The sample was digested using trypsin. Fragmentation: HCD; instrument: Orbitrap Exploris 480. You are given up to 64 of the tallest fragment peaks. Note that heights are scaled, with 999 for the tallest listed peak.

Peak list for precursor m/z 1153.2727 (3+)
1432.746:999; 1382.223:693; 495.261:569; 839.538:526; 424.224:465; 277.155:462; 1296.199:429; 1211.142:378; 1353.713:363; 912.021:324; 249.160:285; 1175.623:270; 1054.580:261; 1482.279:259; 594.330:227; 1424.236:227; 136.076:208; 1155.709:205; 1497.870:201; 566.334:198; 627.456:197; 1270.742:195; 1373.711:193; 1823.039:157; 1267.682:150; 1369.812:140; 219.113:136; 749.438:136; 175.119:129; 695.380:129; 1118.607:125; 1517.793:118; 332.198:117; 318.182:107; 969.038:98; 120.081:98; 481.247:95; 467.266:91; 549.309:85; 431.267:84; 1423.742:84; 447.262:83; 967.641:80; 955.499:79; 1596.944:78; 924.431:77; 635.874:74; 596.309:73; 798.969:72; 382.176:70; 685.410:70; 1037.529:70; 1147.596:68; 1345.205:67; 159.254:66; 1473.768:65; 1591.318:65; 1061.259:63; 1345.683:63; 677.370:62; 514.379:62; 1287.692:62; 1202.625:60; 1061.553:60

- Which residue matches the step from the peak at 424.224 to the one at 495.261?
  The two peaks differ by 71.037; this matches alanine (A), residue mass 71.037.

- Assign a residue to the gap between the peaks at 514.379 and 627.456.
  The gap equals 113.077 and corresponds to leucine or isoleucine (L/I), which has a residue mass of 113.084.

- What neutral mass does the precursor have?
  3456.796 Da, the result of (m/z minus 1.00728) times 3.

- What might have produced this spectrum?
  YLFAVTGN(+0.98)GLANQGNNPEVQVDTSKPDILILR
Reliability: secure, 98%
Runners-up: none

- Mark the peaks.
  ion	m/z
y(1) +R	175.119
y(4) +LIL	514.379
y(5) +I	627.456
y(7) +PD	839.538
y(8) +K	967.641
y(10) +TS	1155.709
y(11) +D	1270.742
y(11)(2+)	635.874
y(12) +V	1369.812
y(12)(2+)	685.410
y(13) +Q	1497.870
y(13)(2+)	749.438
y(14) +V	1596.944
y(14)(2+)	798.969
y(16) +PE	1823.039
y(16)(2+)	912.021
y(17)(2+) +N	969.038
y(19)(2+) +GN	1054.580
y(20)(2+) +Q	1118.607
y(21)(2+) +N	1175.623
y(22)(2+) +A	1211.142
y(23)(2+) +L	1267.682
y(24)(2+) +G	1296.199
y(25)(2+) +N(+0.98)	1353.713
y(26)(2+) +G	1382.223
y(27)(2+) +T	1432.746
y(28)(2+) +V	1482.279
y(29)(2+) +A	1517.793
y(30)(2+) +F	1591.318
b(2) +YL	277.155
b(3) +F	424.224
b(4) +A	495.261
b(5) +V	594.330
b(6) +T	695.380
b(10)	1037.529
y(22)-NH3(2+)	1202.625
y(24)-NH3(2+)	1287.692
y(25)-NH3(2+)	1345.205
y(26)-NH3(2+)	1373.711
y(27)-H2O(2+)	1423.742
y(27)-NH3(2+)	1424.236
y(28)-NH3(2+)	1473.768
b(6)-H2O	677.370
a(2)	249.160
a(4)	467.266
a(5)	566.334
precursor-NH3(3+)	1147.596
internal FA	219.113
internal FAV	318.182
internal LFA	332.198
internal LFAV	431.267
imm F	120.081
imm Y	136.076